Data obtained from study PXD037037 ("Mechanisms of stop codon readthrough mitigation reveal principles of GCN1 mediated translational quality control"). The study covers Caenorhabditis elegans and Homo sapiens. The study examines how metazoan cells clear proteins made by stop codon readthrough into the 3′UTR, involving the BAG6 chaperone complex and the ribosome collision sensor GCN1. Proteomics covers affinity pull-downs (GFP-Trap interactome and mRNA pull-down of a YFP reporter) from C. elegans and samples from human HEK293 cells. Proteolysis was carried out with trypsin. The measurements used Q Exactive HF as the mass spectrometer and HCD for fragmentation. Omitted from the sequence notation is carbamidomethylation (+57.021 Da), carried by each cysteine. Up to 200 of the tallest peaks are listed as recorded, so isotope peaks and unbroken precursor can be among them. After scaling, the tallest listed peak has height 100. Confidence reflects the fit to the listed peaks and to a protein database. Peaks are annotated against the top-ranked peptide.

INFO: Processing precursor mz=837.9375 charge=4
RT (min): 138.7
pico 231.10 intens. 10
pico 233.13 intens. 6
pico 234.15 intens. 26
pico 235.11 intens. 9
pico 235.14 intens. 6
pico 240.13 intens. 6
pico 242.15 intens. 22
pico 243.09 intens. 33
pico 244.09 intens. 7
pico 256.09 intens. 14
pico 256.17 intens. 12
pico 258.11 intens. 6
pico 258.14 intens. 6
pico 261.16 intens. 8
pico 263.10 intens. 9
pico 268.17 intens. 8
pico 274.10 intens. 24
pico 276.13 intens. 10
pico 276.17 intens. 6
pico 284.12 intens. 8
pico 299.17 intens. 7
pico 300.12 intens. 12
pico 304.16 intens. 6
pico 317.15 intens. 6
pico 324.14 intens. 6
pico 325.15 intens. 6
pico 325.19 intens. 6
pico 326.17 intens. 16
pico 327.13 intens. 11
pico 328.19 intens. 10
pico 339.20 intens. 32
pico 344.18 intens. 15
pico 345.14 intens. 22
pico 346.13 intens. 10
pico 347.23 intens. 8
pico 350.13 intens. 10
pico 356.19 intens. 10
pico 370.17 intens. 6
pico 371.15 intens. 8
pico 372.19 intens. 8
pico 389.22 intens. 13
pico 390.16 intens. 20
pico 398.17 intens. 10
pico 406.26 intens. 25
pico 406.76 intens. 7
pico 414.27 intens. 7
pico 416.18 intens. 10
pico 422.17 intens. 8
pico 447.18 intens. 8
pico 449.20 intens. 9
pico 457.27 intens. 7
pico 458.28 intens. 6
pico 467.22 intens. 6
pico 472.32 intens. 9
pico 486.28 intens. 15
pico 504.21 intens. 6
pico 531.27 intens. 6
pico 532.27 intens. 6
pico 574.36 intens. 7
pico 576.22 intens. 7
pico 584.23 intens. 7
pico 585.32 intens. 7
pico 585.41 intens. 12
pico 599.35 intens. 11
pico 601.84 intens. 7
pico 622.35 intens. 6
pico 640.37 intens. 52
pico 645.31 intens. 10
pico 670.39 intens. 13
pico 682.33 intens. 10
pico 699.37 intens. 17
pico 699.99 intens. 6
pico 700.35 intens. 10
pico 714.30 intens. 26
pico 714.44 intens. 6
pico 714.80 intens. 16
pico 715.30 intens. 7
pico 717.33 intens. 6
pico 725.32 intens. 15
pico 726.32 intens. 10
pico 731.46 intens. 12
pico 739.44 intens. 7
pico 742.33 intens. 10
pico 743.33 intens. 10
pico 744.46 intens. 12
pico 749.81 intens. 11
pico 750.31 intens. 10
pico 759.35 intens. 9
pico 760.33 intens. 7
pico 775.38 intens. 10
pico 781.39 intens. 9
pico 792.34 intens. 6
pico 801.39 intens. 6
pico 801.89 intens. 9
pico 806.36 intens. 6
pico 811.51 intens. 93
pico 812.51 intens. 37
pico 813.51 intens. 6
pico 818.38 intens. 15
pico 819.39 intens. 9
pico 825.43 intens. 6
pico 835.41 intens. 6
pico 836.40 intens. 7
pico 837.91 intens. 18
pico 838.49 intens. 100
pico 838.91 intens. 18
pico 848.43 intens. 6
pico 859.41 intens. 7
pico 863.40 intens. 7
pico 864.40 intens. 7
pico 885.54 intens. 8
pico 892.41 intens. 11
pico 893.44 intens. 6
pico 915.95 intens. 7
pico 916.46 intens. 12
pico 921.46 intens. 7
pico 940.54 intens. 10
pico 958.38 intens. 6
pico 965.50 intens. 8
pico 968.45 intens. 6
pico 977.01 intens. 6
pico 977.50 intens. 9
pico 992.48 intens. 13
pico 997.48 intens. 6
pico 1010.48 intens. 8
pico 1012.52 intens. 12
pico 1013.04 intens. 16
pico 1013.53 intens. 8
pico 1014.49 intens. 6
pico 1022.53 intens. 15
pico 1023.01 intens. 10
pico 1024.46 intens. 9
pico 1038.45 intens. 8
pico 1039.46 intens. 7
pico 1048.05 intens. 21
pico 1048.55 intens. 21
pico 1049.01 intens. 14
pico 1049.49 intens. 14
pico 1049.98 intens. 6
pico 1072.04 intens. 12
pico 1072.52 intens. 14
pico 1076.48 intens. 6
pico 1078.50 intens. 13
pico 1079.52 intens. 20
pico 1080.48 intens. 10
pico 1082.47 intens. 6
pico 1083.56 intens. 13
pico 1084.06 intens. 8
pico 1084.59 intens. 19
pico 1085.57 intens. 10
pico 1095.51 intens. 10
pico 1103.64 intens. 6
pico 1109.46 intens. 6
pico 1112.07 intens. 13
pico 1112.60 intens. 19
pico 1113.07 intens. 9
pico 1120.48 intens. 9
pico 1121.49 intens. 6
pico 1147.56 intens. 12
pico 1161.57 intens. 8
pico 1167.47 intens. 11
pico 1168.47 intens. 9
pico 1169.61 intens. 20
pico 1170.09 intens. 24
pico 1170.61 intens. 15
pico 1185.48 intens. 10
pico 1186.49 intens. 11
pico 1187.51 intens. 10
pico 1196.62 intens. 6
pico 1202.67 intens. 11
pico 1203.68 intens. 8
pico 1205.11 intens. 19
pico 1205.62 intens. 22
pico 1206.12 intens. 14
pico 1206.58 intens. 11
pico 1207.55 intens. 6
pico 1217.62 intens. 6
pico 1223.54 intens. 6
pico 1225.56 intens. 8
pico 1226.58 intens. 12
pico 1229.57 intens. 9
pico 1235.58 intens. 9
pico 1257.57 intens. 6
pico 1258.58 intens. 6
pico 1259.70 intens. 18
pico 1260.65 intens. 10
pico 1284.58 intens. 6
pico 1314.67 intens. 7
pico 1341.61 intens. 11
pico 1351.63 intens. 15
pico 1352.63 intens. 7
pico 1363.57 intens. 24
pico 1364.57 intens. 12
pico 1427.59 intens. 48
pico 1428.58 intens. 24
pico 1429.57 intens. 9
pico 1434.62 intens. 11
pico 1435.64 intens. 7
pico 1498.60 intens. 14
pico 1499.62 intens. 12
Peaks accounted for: 244.09 = AN(deam)G internal, 326.17 = b3-H2O, 344.18 = b3, 356.19 = IQN internal, 390.16 = YEP internal, 406.26 = y7^2+, 406.76 = y7^2+ iso1, 457.27 = b4, 472.32 = y4, 504.21 = PNYE internal, 585.32 = b5, 585.41 = y5, 682.33 = b6-NH3, 699.37 = b6, 714.44 = y6, 811.51 = y7, 812.51 = y7 iso1, 813.51 = y7 iso2, 940.54 = y8, 977.01 = y16^2+, 1012.52 = y17^2+, 1048.05 = y18^2+, 1048.55 = y18^2+ iso1, 1083.56 = y19^2+, 1084.06 = y19^2+ iso1, 1112.07 = y20^2+, 1169.61 = y21^2+, 1196.62 = y22-NH3^2+, 1205.11 = b22^2+, 1205.62 = b22^2+ iso1, 1206.12 = b22^2+ iso2, 1260.65 = y23-NH3^2+
Leading candidate: ITEIQNLQAN(deam)GAAAQRPEQPNYEPELLALR (prob. 40%)
Precursor neutral mass: 3347.721 Da